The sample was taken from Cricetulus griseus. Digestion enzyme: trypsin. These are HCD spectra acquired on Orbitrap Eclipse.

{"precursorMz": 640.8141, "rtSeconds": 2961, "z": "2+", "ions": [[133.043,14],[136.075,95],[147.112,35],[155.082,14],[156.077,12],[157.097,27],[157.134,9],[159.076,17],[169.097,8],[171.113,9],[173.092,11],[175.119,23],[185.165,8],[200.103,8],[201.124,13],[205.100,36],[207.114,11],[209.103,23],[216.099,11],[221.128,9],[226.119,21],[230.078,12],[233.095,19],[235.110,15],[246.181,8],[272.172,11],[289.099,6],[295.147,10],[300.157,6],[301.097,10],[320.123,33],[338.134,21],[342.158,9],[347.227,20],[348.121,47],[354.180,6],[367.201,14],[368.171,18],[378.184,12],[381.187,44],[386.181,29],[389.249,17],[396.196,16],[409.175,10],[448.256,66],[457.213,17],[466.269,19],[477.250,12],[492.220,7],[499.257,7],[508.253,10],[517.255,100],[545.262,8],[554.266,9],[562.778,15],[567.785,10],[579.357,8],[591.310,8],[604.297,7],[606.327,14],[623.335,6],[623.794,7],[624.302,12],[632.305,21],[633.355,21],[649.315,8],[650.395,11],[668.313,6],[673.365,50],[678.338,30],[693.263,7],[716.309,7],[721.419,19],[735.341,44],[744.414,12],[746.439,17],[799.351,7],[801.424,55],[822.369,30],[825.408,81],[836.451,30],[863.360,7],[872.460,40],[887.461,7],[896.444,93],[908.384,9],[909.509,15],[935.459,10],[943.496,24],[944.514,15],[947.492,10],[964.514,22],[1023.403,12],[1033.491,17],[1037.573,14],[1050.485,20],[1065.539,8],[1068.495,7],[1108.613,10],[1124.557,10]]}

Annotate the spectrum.
y1 147.112, y4 448.256, y6 673.365, y8 801.424, y9 872.460, y10 943.496, b3 338.134, b4 409.175, b3-H2O 320.123, prec-NH3++ 632.305, int. AAG 200.103, int. GAP 226.119, immonium Y 136.075

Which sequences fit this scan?
SSYAAGAPQPGFK, confident
Likely co-fragmented peptide: TMDISPEQPQH/2 at m/z 641.79, with y1 156.077, b2 233.095, b3 348.121, y3 381.187, y6 735.341, y7 822.369, y8 935.459, y9 1050.485